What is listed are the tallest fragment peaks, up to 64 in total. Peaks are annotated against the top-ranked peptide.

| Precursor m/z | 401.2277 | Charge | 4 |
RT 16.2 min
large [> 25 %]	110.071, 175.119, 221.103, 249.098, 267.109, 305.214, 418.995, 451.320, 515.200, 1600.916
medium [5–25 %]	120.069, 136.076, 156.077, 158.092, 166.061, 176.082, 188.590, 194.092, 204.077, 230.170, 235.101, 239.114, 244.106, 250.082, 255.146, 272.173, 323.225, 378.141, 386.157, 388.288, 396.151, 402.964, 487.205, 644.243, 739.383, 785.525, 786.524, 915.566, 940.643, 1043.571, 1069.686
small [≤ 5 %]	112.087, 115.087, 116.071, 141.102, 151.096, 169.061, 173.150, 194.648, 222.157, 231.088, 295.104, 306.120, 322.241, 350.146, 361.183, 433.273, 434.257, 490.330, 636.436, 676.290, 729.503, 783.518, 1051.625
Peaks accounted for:
* 451.320 = y1
* 940.643 = y3
* 1069.686 = y4
* 267.109 = b2
* 396.151 = b3
* 249.098 = b2-18
* 378.141 = b3-18
* 515.200 = b4-18
* 644.243 = b5-18
* 239.114 = a2
* 110.071 = imm. H
* 305.214 = cleaved tag
Plausible peptides: {"EHEHEGK[TMTpro]K[TMTpro]": "high, 99%"}
Calculated mass: 1600.8818 Da
Bonds covered: 5 of 7
From protein: SNW domain-containing protein 1 (Snw1, Q9CSN1)
Protein positions: 525-532
Taxon: Mus musculus
Precursor neutral mass: 1600.882 Da

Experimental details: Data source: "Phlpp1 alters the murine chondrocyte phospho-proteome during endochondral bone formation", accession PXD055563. Organism: Mus musculus. The sample: material: chondrocytes; extract: total protein (unenriched); fraction: 08. Digestion enzyme: trypsin. The mass spectrometer used for acquisition was Orbitrap Fusion Lumos.